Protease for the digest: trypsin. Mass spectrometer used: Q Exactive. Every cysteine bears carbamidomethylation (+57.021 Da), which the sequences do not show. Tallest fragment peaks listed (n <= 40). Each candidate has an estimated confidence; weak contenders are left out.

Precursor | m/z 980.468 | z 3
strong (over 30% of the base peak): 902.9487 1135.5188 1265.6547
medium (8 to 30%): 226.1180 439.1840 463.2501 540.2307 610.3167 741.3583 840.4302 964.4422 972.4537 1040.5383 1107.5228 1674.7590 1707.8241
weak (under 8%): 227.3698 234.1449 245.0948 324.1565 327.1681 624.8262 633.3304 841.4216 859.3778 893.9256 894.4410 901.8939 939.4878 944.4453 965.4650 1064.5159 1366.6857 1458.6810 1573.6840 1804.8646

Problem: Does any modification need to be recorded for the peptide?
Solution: None.

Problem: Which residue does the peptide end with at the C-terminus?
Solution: K (lysine).

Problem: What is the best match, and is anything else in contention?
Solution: GNPGDRDFIYPPEDTPQTVVMFTQSK, probability 99%

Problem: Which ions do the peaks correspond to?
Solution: y2+ at 234.1449; y4+ at 463.2501; y5+ at 610.3167; y6+ at 741.3583; y7+ at 840.4302; y8+ at 939.4878; y9+ at 1040.5383; y11+ at 1265.6547; y11++ at 633.3304; y12+ at 1366.6857; y15+ at 1707.8241; y16+ at 1804.8646; y16++ at 902.9487; b8+ at 859.3778; b9+ at 972.4537; b10+ at 1135.5188; b13+ at 1458.6810; b14+ at 1573.6840; b15+ at 1674.7590; y11-NH3++ at 624.8262; y16-H2O++ at 893.9256; y16-NH3++ at 894.4410; a10+ at 1107.5228; int PQ at 226.1180; int PPE at 324.1565; int TPQ at 327.1681; int PPED at 439.1840; int PPEDT at 540.2307

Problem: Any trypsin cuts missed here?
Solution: Count: 1. Location: after R6.

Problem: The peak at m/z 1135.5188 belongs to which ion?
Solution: Identity of m/z 1135.5188: b10+ - the first 10 residues (GNPGDRDFIY), charge 1+.